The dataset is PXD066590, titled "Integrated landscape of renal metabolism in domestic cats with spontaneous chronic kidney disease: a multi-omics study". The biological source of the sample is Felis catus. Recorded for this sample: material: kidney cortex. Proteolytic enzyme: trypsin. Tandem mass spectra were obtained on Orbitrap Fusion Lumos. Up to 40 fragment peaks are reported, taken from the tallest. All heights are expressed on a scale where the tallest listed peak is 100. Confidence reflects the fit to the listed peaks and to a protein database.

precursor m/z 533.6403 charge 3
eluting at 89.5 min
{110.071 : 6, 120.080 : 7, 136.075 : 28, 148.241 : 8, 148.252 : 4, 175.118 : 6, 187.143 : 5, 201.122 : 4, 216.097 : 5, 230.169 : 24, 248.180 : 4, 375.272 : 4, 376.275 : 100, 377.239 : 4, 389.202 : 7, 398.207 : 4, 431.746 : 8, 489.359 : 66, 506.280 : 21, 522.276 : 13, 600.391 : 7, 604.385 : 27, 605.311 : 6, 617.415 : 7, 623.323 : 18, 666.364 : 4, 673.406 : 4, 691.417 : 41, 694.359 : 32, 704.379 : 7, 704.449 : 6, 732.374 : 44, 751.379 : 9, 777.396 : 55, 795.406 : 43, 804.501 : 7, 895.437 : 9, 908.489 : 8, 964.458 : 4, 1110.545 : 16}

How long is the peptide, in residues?
Its length is 10 residues.

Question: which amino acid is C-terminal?
K, that is, lysine.

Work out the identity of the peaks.
y1	376.28
y2	489.36
b5-H2O	777.40
b5	795.41
y4	691.42
b4	694.36
immonium Y	136.08
y3	604.39
whole tag	230.17
b3	623.32
b8	1110.55
b2	522.28
b6	908.49
y5	804.50
b3-H2O	605.31
a4	666.36
int LS	201.12
y4-H2O	673.41

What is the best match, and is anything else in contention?
[+229.1629]-YETATLSDIK[+229.1629], 0.99

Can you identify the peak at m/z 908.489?
At m/z 908.489: b6, corresponding to the first 6 residues (YETATL), charge 1+.